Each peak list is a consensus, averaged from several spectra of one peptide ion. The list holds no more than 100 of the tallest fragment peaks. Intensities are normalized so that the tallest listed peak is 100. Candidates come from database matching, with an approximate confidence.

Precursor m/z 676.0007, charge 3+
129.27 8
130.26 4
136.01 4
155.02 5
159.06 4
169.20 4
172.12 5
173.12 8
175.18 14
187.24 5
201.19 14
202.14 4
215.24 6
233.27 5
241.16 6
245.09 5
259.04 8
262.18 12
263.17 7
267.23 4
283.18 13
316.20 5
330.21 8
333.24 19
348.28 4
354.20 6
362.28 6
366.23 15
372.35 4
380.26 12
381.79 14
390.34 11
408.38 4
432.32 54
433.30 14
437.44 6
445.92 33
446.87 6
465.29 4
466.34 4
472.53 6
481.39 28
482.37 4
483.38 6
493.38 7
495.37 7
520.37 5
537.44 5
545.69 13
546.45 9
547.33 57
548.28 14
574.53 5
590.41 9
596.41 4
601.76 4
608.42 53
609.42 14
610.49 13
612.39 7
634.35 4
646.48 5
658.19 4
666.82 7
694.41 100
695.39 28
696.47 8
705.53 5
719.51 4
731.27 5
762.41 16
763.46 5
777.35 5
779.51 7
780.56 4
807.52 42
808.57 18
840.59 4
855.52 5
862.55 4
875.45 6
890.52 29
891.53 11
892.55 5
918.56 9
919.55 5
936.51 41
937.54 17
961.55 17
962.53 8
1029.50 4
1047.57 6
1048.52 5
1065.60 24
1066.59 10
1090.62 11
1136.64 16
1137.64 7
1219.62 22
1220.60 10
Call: LEHLDPGQAEELFDVASR (confidence 99%)
Modifications: none; Molecular formula: C88H136N24O31; Theoretical neutral mass: 2024.9803 Da; Share of listed intensity explained: 70%; Backbone bonds with an ion: 15 of 17
Annotated peaks:
| m/z | ion |
|---|---|
| 175.18 | y(1) |
| 262.18 | y(2) |
| 333.24 | y(3) |
| 432.32 | y(4) |
| 547.33 | y(5) |
| 694.41 | y(6) |
| 807.52 | y(7) |
| 936.51 | y(8) |
| 1065.60 | y(9) |
| 1136.64 | y(10) |
| 380.26 | b(3) |
| 493.38 | b(4) |
| 608.42 | b(5) |
| 705.53 | b(6) |
| 762.41 | b(7) |
| 381.79 | b(7)^2+ |
| 890.52 | b(8) |
| 445.92 | b(8)^2+ |
| 961.55 | b(9) |
| 481.39 | b(9)^2+ |
| 1090.62 | b(10) |
| 545.69 | b(10)^2+ |
| 1219.62 | b(11) |
| 316.20 | y(3)-17 |
| 918.56 | y(8)-18 |
| 1047.57 | y(9)-18 |
| 362.28 | b(3)-18 |
| 590.41 | b(5)-18 |
| 215.24 | a(2) |
| 433.30 | y(4) M+1 |
| 548.28 | y(5) M+1 |
| 609.42 | b(5) M+1 |
| 695.39 | y(6) M+1 |
| 763.46 | b(7) M+1 |
| 808.57 | y(7) M+1 |
| 891.53 | b(8) M+1 |
| 937.54 | y(8) M+1 |
| 962.53 | b(9) M+1 |
| 1066.59 | y(9) M+1 |
| 1137.64 | y(10) M+1 |
| 1220.60 | b(11) M+1 |

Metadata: Sample organism: Zea mays. How were the ions fragmented? By HCD. Fragments were measured at unit resolution, so match them within 0.5 m/z.